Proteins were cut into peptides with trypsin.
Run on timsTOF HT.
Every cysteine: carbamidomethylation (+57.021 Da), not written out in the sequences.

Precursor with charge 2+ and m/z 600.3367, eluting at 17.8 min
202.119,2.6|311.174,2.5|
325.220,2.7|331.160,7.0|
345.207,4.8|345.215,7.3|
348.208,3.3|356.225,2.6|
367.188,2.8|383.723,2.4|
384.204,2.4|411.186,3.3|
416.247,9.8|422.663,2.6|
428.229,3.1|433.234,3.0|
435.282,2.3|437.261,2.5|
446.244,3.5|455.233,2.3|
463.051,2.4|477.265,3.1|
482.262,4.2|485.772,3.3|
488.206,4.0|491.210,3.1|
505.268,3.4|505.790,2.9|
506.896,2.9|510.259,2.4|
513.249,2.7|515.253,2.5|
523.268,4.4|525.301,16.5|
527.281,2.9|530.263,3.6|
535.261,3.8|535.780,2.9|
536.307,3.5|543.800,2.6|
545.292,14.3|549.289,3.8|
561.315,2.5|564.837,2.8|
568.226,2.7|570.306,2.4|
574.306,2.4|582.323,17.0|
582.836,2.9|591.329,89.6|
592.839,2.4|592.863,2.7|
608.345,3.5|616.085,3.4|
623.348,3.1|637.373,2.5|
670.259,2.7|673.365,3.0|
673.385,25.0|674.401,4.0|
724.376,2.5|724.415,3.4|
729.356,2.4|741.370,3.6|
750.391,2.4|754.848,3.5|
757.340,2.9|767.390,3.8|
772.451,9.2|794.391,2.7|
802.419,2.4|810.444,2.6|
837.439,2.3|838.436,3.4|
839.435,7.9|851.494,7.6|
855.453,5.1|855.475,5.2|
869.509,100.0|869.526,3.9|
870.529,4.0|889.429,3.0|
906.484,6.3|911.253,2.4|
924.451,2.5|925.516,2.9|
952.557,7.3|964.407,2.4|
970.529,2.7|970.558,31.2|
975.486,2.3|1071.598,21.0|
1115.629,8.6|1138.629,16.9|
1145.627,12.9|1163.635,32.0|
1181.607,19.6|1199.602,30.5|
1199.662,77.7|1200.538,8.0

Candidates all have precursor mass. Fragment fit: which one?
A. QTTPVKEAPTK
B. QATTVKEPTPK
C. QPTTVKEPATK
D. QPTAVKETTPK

Best fit: A
Count of matched b and y ions: 13 for A, 6 for B, 8 for C and 7 for D.

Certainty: very strong, 99%
Fragment ions: 202.119 (a2+); 325.220 (int PVK); 331.160 (b3+); 345.215 (y3+); 384.204 (b7-NH3++); 411.186 (b4-NH3+); 416.247 (y4+); 428.229 (b8++); 477.265 (y9-NH3++); 510.259 (b5-NH3+); 525.301 (int PVKEA); 527.281 (b5+); 536.307 (y10++); 545.292 (y5+); 591.329 (prec-H2O++); 637.373 (b6-H2O+); 673.385 (y6+); 767.390 (b7-NH3+); 772.451 (y7+); 837.439 (b8-H2O+); 838.436 (b8-NH3+); 851.494 (y8-H2O+); 855.453 (b8+); 869.509 (y8+); 952.557 (y9-H2O+); 970.558 (y9+); 1071.598 (y10+); 1199.662 (prec+)